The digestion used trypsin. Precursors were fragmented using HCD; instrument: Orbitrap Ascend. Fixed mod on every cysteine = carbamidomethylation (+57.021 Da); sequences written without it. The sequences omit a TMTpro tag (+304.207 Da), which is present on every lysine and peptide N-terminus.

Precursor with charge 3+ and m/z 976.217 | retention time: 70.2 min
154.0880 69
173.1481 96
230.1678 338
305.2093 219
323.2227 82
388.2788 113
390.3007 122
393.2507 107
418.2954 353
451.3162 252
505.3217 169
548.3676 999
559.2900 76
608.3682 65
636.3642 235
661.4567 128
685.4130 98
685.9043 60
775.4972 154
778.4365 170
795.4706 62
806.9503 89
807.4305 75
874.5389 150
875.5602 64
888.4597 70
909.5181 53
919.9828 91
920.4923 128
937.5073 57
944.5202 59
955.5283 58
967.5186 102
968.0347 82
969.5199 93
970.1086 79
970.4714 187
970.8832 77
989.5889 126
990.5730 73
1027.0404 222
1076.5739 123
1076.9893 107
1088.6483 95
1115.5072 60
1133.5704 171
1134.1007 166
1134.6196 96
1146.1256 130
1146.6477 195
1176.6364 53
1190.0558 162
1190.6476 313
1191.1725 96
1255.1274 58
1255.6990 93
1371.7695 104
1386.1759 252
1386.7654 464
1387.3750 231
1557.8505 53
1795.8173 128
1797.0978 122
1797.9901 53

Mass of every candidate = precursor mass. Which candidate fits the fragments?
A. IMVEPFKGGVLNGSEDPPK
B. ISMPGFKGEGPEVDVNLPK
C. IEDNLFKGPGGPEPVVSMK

B, i.e. ISMPGFKGEGPEVDVNLPK.

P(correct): 99%
Peak assignments:
* 305.2093 = intact tag
* 390.3007 = a_1
* 418.2954 = b_1
* 451.3162 = y_1
* 505.3217 = b_2
* 548.3676 = y_2
* 608.3682 = a_3
* 636.3642 = b_3
* 661.4567 = y_3
* 685.4130 = b_7^2
* 775.4972 = y_4
* 778.4365 = b_9^2
* 806.9503 = b_10^2
* 919.9828 = b_12^2
* 920.4923 = b_12^2 13C
* 937.5073 = b_6
* 969.5199 = b_13^2
* 989.5889 = y_6
* 1027.0404 = b_14^2
* 1076.5739 = b_15^2
* 1088.6483 = y_7
* 1146.1256 = y_16^2
* 1371.7695 = y_10
* 1557.8505 = y_12